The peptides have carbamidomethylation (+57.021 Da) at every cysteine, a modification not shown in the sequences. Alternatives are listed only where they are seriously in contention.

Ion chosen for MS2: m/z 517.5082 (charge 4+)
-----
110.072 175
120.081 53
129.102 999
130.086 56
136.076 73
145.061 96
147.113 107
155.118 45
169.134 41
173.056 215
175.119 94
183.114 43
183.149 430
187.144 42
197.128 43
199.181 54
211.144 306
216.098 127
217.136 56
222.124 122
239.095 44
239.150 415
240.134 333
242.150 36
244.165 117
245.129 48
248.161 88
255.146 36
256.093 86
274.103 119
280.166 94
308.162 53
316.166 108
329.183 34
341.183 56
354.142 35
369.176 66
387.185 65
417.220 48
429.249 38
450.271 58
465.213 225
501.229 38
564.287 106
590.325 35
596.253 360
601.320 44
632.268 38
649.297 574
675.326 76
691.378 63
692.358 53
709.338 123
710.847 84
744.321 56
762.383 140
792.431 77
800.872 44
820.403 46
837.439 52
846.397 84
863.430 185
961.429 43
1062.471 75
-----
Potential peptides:
#1 QKPLISNSHTDHLMGCTK (0.99)
Mods: only the fixed ones; Calculated mass: 2066.0037 Da; Bonds covered: 10 of 17; From protein: Histone-lysine N-methyltransferase, H3 lysine-36 specific (NSD1, Q96L73); Organism: Homo sapiens
Ion assignments:
-----
110.072 175 immonium H
120.081 53 b2-H2O++
129.102 999 y1-H2O
130.086 56 y1-NH3
136.076 73 unassigned
145.061 96 unassigned
147.113 107 y1
155.118 45 unassigned
169.134 41 unassigned
173.056 215 unassigned
175.119 94 unassigned
183.114 43 unassigned
183.149 430 unassigned
187.144 42 unassigned
197.128 43 unassigned
199.181 54 unassigned
211.144 306 unassigned
216.098 127 unassigned
217.136 56 unassigned
222.124 122 unassigned
239.095 44 unassigned
239.150 415 b2-H2O
240.134 333 b2-NH3
242.150 36 unassigned
244.165 117 unassigned
245.129 48 unassigned
248.161 88 y2
255.146 36 unassigned
256.093 86 unassigned
274.103 119 unassigned
280.166 94 unassigned
308.162 53 unassigned
316.166 108 unassigned
329.183 34 unassigned
341.183 56 unassigned
354.142 35 int(HTD)
369.176 66 unassigned
387.185 65 unassigned
417.220 48 unassigned
429.249 38 unassigned
450.271 58 b4-NH3
465.213 225 y4
501.229 38 unassigned
564.287 106 unassigned
590.325 35 unassigned
596.253 360 y5
601.320 44 unassigned
632.268 38 unassigned
649.297 574 unassigned
675.326 76 unassigned
691.378 63 unassigned
692.358 53 unassigned
709.338 123 y6
710.847 84 unassigned
744.321 56 y13++
762.383 140 unassigned
792.431 77 unassigned
800.872 44 y14++
820.403 46 unassigned
837.439 52 unassigned
846.397 84 y7
863.430 185 unassigned
961.429 43 y8
1062.471 75 y9
-----

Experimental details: The analysed material came from Homo sapiens. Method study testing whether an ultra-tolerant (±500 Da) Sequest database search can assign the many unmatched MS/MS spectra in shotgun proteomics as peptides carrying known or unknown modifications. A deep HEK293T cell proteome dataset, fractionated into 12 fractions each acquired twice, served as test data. Sample conditions: strain: HEK293T; material: cells; method: Q Exactive, data-dependent MS/MS. The protein sample was treated with trypsin for digestion. For these spectra the fragmentation method was HCD.